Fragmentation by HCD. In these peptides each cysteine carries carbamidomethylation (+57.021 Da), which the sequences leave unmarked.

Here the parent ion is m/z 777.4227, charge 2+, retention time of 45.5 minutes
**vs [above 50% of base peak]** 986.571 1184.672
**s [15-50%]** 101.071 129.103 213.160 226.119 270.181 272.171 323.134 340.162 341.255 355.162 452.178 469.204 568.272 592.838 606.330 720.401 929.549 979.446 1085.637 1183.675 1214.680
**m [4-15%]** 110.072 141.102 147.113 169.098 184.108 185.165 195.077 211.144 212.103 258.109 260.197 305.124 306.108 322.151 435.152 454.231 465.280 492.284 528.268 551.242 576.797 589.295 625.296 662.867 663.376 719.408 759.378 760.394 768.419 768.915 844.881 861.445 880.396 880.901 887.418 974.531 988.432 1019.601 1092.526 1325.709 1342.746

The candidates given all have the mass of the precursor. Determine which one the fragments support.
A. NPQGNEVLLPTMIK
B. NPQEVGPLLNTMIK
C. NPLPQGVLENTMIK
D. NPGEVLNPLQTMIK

B, peptide NPQEVGPLLNTMIK. The b and y ion matches total 8 for A, 17 for B, 7 for C and 6 for D.

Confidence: 0.99
Peak labels: 101.071 (Q immonium), 129.103 (y1-H2O), 147.113 (y1), 184.108 (a2), 195.077 (b2-NH3), 211.144 (PL internal), 212.103 (b2), 226.119 (PQ internal), 258.109 (QE internal), 260.197 (y2), 322.151 (b3-H2O), 323.134 (b3-NH3), 340.162 (b3), 355.162 (PQE internal), 452.178 (b4-NH3), 454.231 (PQEV internal), 465.280 (y8++), 469.204 (b4), 492.284 (y4), 551.242 (b5-NH3), 568.272 (b5), 589.295 (y5-NH3), 606.330 (y5), 625.296 (b6), 662.867 (y12-H2O++), 719.408 (y6), 720.401 (y13++), 768.419 (precursor-H2O++), 768.915 (precursor-NH3++), 929.549 (y8), 986.571 (y9), 1085.637 (y10), 1214.680 (y11), 1325.709 (y12-NH3), 1342.746 (y12)